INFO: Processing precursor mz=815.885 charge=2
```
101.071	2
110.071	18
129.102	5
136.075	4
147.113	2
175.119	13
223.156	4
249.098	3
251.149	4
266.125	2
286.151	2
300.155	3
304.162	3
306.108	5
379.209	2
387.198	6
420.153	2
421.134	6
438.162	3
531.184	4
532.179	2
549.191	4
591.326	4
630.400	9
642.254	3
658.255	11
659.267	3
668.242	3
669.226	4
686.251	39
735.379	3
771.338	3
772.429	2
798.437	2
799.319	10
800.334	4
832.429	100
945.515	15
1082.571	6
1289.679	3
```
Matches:
1. [Formyl]-YNDQHIPGSPFTAR - 90%
PTMs: formylation on the N-terminus
Elemental formula: C72H103N21O23
Bonds covered: 8 of 13
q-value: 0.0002
Source protein: Filamin-A (Flna, Q8BTM8)
Location: 1938-1951
Taxon: Mus musculus
Stretches of unproven order: Y1-N2, G8-S9, P10-A13
Peak annotations:
- y1, 175.119
- y5, 591.326
- y7, 735.379
- y8, 832.429
- y9, 945.515
- y10, 1082.571
- b2, 306.108
- b3, 421.134
- b4, 549.191
- b5, 686.251
- b4-H2O, 531.184
- b5-H2O, 668.242
- b5-NH3, 669.226
- a5, 658.255
- internal HI-CO, 223.156
- internal HI, 251.149
- internal QH, 266.125
- internal QHI, 379.209
- imm Q, 101.071
- imm H, 110.071
- imm Y, 136.075

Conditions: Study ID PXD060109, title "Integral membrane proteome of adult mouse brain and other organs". The sample derives from Mus musculus. The sample: genotype: wild type; material: spleen; extract: integral membrane fraction (carbonate-extracted); time: adult. The peptides come from proteins digested with trypsin.